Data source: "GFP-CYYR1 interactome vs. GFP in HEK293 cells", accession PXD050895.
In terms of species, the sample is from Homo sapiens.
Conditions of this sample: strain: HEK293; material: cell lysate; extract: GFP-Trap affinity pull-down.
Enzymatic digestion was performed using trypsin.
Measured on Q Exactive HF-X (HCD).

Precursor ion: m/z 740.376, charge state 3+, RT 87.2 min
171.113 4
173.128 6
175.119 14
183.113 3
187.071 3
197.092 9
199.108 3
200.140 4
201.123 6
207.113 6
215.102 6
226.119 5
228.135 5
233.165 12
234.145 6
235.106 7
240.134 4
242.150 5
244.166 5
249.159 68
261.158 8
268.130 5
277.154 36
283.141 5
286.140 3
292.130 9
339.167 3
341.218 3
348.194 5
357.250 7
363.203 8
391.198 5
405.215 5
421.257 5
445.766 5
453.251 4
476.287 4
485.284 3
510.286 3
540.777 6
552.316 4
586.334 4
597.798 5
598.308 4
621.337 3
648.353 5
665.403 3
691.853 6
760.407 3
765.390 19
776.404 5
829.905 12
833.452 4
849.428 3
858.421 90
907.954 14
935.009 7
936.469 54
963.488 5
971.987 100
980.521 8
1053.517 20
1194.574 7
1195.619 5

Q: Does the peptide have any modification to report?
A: None to report.

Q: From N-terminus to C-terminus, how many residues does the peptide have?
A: Residue count: 19.

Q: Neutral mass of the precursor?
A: 2218.106 Da, which is the difference m/z − 1.00728 multiplied by 3.

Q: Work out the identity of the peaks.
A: 971.987 -> y17++ | 858.421 -> y14++ | 249.159 -> a2 | 936.469 -> y16++ | 277.154 -> b2 | 1053.517 -> y18++ | 765.390 -> y12++ | 175.119 -> y1 | 907.954 -> y15++ | 829.905 -> y13++ | 292.130 -> internal YAG | 235.106 -> internal YA | 691.853 -> y11++ | 207.113 -> internal YA-CO | 268.130 -> internal VGE-H2O | 421.257 -> y3 | 391.198 -> internal YAGV | 228.135 -> internal AGV | 405.215 -> b4 | 348.194 -> b3 | 445.766 -> y7++ | 648.353 -> y10++ | 963.488 -> y17-NH3++ | 621.337 -> y5 | 286.140 -> internal VGE | 510.286 -> y8++ | 187.071 -> internal GE | 849.428 -> y14-H2O++ | 760.407 -> y6-NH3

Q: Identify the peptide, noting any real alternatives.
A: {"IYAGVGEFSFEEIRAEVFR": "99%"}